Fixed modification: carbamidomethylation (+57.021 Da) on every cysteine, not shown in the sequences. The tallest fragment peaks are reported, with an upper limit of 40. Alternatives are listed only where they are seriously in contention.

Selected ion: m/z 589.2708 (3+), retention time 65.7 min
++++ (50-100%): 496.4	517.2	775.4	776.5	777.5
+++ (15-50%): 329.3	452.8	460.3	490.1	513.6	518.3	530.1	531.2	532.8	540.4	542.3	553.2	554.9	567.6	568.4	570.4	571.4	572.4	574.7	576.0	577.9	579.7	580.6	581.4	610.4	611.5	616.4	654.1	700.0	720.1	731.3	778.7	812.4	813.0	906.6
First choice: AAWMSDISQCVDNIR - confident, 99%
Modifications: only the fixed ones
Intensity explained: 54%
Bond coverage: 10 of 14
Protein: Ras-specific guanine nucleotide-releasing factor 2 (Rasgrf2, P70392)
Fragment matches:
m/z 517.2: y4
m/z 776.5: y6
m/z 496.4: y8(2+)
m/z 775.4: b7
m/z 777.5: y6 M+1
m/z 654.1: y11(2+)
m/z 518.3: y4 M+1
m/z 576.0: b10(2+)
m/z 616.4: y5
m/z 812.4: y13(2+)
m/z 553.2: y9(2+)
m/z 452.8: y7(2+)
m/z 460.3: b4
m/z 610.4: y10(2+)
m/z 329.3: b3

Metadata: This sample is of Mus musculus origin. Part of a tissue atlas of mouse protein expression and phosphorylation across nine tissues. These runs hold brain protein expression profiled by GeLC-MS, with 12 gel slices, and testis phosphoproteome profiled by SCX fractionation and IMAC enrichment, with 12 fractions each injected twice. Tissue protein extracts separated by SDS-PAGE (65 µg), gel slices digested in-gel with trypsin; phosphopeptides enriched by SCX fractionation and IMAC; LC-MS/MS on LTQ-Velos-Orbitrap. Recorded for this sample: run type: fraction series; material: brain; extract: whole proteome, in-gel tryptic digest; fraction: 4. The protease used was trypsin. Ions fragmented via CID. Fragment masses are of low resolution, good to about 0.5 m/z.